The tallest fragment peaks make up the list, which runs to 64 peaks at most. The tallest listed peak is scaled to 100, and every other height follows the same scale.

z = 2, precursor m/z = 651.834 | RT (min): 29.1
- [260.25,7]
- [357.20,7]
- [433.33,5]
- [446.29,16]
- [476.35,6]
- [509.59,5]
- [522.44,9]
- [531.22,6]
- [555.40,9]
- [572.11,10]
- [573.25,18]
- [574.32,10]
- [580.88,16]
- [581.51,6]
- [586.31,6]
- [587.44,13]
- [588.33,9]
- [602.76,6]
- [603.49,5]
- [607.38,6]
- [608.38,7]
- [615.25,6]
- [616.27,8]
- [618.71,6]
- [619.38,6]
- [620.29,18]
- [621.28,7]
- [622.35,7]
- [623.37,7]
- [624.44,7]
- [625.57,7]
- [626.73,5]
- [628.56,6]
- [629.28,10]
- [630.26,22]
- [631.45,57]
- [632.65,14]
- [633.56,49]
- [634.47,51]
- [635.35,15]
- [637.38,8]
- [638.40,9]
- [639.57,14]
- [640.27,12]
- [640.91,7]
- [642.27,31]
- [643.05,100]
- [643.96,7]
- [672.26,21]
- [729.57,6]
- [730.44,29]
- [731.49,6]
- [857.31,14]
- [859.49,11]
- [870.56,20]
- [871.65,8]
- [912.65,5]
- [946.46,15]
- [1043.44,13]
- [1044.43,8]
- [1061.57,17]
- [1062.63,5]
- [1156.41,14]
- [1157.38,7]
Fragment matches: 260.25 y2; 357.20 b4; 446.29 y4; 531.22 y10++; 573.25 b6; 574.32 y5; 580.88 y11++; 616.27 y12++; 631.45 y6; 632.65 y6 isotope; 643.05 prec-H2O++; 672.26 b7; 730.44 y7; 731.49 y7 isotope; 857.31 b9; 859.49 y8; 946.46 y9; 1043.44 b11; 1061.57 y10; 1062.63 y10 isotope; 1156.41 b12; 1157.38 b12 isotope
Sequences that fit:
  AAVDSEVGQGEIK | firm
Elemental formula: C54H91N15O22
Monoisotopic mass: 1301.6463 Da
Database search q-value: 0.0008
Observed mass: 1301.653 Da

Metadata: The sample comes from Magallana gigas. The enzyme used for digestion was trypsin. Frag. method: CID. The fragment scans are low resolution (about ±0.5 m/z).